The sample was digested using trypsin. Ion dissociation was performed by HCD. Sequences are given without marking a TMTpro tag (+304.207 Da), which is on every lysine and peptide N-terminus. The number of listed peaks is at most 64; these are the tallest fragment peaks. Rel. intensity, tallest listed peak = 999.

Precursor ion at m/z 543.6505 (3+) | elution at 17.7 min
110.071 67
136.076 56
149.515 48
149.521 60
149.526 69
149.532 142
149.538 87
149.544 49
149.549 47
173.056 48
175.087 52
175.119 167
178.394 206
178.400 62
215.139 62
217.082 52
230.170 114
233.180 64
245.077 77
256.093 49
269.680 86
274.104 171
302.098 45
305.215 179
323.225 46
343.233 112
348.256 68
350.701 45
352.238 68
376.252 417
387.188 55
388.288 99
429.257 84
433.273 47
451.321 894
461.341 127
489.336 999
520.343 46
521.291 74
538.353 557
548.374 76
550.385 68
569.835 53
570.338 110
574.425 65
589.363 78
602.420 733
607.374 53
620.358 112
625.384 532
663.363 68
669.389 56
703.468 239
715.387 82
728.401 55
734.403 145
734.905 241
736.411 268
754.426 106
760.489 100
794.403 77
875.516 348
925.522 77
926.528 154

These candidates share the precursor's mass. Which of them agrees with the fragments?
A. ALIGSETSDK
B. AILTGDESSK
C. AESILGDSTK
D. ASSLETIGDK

B, i.e. AILTGDESSK. Tally of matched b and y ions: 6 for A, 11 for B, 4 for C and 2 for D.

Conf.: near certain
Explained peaks: y1 451.32, y2 538.35, y2++ 269.68, y3 625.38, y4 754.43, b1 376.25, b2 489.34, b3 602.42, b4 703.47, b5 760.49, b6 875.52, y2-H2O 520.34, y3-H2O 607.37, y4-H2O 736.41, a1 348.26, a2 461.34, a3 574.43, int. GD 173.06, int. LT 215.14, int. ES 217.08, int. DE 245.08, int. TGD-H2O 256.09, int. TGD 274.10, int. GDE 302.10, int. LTGD 387.19, intact tag 305.22